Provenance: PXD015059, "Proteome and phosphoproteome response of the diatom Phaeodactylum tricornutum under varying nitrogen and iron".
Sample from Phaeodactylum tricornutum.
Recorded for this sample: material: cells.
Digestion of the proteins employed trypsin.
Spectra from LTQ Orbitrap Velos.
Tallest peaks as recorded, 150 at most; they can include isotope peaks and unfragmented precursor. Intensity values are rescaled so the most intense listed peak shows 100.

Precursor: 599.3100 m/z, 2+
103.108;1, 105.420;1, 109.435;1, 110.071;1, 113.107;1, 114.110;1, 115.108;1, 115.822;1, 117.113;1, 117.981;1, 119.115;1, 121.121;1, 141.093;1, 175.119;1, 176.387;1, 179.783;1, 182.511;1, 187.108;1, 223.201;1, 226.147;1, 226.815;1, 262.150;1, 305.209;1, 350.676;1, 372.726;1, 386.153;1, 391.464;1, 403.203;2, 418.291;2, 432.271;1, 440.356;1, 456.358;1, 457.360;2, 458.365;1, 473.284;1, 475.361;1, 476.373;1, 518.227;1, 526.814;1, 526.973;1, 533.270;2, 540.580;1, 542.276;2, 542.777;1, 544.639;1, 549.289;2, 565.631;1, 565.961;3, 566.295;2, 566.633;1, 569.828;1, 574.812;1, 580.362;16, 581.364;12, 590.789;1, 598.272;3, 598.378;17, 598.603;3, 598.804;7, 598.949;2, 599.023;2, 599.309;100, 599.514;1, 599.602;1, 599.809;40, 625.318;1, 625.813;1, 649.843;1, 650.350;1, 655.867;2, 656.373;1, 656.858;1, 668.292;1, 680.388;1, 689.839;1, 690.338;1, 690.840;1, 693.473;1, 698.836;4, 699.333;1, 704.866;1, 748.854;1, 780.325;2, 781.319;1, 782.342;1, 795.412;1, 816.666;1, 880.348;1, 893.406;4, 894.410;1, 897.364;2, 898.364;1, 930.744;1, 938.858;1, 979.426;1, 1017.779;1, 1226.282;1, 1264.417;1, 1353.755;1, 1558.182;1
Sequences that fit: {"(+304.21)-LFDDNNR": "90%"}
PTMs: an iTRAQ 8-plex tag on the N-terminus
Formula: C44[13C]7H80N15[15N]O17
Calculated mass: 1196.6093 Da
Share of listed intensity explained: 54%
Bond coverage: 4 of 6
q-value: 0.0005
Source protein: Uncharacterized protein (PHATRDRAFT_54686, B7G2A6)
Species: Phaeodactylum tricornutum
Identified fragments: precursor 2+ (599.309), precursor 2+ iso1 (599.809), y6 (780.325), b1 (418.291), y3 (403.203), b4 (795.412), tag reporter (115.108), y4 (518.227), tag reporter (121.121), b3 (680.388), precursor-NH3 2+ (590.789), tag reporter (114.110), tag reporter (119.115), tag reporter (117.113), tag reporter (113.107), y1 (175.119), cleaved tag (305.209)